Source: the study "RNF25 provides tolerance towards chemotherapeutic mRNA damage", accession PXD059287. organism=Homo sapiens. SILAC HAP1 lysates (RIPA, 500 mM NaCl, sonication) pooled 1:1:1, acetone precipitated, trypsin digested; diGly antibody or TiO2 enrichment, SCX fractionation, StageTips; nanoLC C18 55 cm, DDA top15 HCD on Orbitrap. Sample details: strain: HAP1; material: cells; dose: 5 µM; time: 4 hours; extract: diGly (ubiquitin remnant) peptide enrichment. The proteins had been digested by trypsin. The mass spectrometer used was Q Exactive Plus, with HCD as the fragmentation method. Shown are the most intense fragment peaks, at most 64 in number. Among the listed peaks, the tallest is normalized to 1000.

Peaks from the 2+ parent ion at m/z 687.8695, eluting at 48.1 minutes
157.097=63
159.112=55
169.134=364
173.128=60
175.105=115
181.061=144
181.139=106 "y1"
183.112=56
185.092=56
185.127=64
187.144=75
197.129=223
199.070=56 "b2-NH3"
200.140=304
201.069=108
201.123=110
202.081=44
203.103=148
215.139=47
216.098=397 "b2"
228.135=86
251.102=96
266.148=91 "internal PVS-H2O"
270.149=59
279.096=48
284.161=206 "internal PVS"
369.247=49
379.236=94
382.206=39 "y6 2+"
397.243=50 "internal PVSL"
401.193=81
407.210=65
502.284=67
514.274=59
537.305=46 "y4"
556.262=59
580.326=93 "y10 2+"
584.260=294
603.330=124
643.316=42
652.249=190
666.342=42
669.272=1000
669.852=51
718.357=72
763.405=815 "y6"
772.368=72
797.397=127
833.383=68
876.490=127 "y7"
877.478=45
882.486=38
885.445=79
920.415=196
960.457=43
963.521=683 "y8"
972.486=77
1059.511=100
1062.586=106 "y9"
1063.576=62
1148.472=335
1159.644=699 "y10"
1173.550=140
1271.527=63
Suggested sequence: SQPVSLPEELNR(+6), probability 99%
Mods: a heavy SILAC label on R12 | Elemental formula: C52[13C]6H97N17O21 | Theoretical neutral mass: 1373.7246 Da | Precursor mass error: -0.1 ppm | Intensity explained: 37% | Backbone bonds with an ion: 7 of 11 | Protein: RNA polymerase-associated protein RTF1 homolog (RTF1, Q92541) | Location: 350-361 | Protein's organism: Homo sapiens | Observed mass: 1373.724 Da | Order taken from the database: S1-Q2, P7-E8, E9-N11